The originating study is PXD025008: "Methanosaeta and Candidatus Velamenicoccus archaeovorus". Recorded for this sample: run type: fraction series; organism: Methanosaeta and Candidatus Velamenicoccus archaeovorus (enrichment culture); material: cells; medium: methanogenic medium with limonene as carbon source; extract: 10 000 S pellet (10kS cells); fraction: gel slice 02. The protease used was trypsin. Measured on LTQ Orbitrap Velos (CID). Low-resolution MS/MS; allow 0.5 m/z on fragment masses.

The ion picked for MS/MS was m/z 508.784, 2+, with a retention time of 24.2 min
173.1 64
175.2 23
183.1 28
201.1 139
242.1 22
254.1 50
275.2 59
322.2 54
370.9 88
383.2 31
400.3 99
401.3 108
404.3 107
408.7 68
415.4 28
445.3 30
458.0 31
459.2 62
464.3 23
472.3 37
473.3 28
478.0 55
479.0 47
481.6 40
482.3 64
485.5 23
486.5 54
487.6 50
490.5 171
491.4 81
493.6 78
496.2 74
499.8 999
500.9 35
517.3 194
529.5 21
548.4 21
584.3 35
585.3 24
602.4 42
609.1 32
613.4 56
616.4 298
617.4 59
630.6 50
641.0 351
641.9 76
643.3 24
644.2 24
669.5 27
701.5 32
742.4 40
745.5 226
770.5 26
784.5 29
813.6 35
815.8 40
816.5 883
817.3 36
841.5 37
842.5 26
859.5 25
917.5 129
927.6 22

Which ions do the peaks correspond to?
183.1: b2-H2O+
201.1: b2+
254.1: b3-H2O+
275.2: y3+
383.2: b4-H2O+
401.3: b4+
404.3: y4+
472.3: a5+
482.3: b5-H2O+
499.8: precursor-H2O++
517.3: y5+
613.4: b6+
616.4: y6+
617.4: y6+ M+1
742.4: b7+
745.5: y7+
813.6: b8+
816.5: y8+
817.3: y8+ M+1
917.5: y9+

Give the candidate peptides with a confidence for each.
VTAEVIEAGK - near certain

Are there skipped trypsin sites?
There are none.

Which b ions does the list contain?
b2, b4, b6, b7 and b8.

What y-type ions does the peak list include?
y3, y4, y5, y6, y7, y8 and y9.